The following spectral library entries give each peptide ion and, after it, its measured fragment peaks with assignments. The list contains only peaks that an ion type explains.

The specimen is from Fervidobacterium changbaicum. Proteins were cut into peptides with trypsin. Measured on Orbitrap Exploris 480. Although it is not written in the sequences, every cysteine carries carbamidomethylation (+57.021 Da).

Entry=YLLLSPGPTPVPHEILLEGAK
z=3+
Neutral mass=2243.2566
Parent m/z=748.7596
| Peak m/z | I(rel) | Ion |
| :-: | :-: | :-: |
| 129.102 | 12 | y1-H2O |
| 130.086 | 6 | y1-NH3 |
| 136.075 | 50 | imm(Y) |
| 147.113 | 13 | y1 |
| 155.081 | 11 | internal PG |
| 169.133 | 9 | internal PV-CO |
| 197.128 | 6 | internal PV |
| 199.180 | 13 | internal LL-CO |
| 201.123 | 10 | y2-NH3 |
| 227.174 | 16 | internal LL |
| 249.159 | 64 | a2 |
| 256.130 | 5 | internal GPT |
| 275.172 | 18 | y3 |
| 277.154 | 100 | b2 |
| 298.175 | 7 | internal LSP |
| 314.207 | 6 | internal LLS |
| 353.182 | 11 | internal PGPT |
| 390.235 | 36 | b3 |
| 404.212 | 8 | y4 |
| 505.284 | 7 | y9^2 |
| 517.293 | 5 | y5 |
| 549.304 | 10 | internal PGPTPV |
| 553.811 | 22 | y10^2 |
| 630.381 | 6 | y6 |
| 651.871 | 11 | y12^2 |
| 703.406 | 6 | internal PHEILL |
| 741.914 | 6 | y14-H2O^2 |
| 750.924 | 9 | y14^2 |
| 779.430 | 18 | y15^2 |
| 818.951 | 10 | y16-H2O^2 |
| 827.957 | 62 | y16^2 |
| 862.474 | 7 | y17-H2O^2 |
| 871.476 | 29 | y17^2 |
| 872.493 | 15 | y8 |
| 1106.615 | 64 | y10 |
| 1302.737 | 38 | y12 |
Estimated confidence: 0.99